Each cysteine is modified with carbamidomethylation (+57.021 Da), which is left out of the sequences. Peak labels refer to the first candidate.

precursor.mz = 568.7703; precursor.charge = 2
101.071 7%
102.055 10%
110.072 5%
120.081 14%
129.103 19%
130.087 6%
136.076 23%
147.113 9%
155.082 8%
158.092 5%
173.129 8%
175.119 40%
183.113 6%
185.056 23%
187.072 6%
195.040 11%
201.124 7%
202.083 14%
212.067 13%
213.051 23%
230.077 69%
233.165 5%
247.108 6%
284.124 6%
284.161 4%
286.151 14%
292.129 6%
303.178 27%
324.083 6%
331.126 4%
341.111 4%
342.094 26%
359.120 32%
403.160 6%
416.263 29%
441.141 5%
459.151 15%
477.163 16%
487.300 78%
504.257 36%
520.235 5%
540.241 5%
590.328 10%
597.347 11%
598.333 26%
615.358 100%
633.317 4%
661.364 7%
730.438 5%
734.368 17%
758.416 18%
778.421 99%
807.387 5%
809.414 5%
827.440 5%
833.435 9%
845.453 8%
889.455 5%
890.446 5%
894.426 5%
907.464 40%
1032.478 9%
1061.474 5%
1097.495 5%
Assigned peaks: 175.119 -> y1 +R, 303.178 -> y2 +Q, 416.263 -> y3 +I, 487.300 -> y4 +A, 615.358 -> y5 +Q, 778.421 -> y6 +Y, 907.464 -> y7 +E, 230.077 -> b2 +DN, 359.120 -> b3 +E, 158.092 -> y1-NH3, 286.151 -> y2-NH3, 598.333 -> y5-NH3, 889.455 -> y7-H2O, 890.446 -> y7-NH3, 212.067 -> b2-H2O, 213.051 -> b2-NH3, 341.111 -> b3-H2O, 342.094 -> b3-NH3, 202.083 -> a2, 331.126 -> a3, 292.129 -> internal YQ, 101.071 -> immonium Q, 102.055 -> immonium E, 136.076 -> immonium Y
Assignment: DNEYQAIQR - near certain, 99%
PTMs: none; Chemical formula: C47H73N15O18; Theoretical neutral mass: 1135.5258 Da; Error: +0.2 ppm; Explained intensity: 66%; Bonds covered: 7 of 8; Observed mass: 1135.526 Da

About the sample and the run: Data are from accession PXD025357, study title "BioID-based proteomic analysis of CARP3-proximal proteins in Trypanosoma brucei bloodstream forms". The sample was sourced from Trypanosoma brucei. Sample details: material: cells; time: bloodstream form. Cleaved with trypsin. The measurements were made on Q Exactive. Where isotope peaks gave a fragment's charge, it was converted to its singly charged m/z.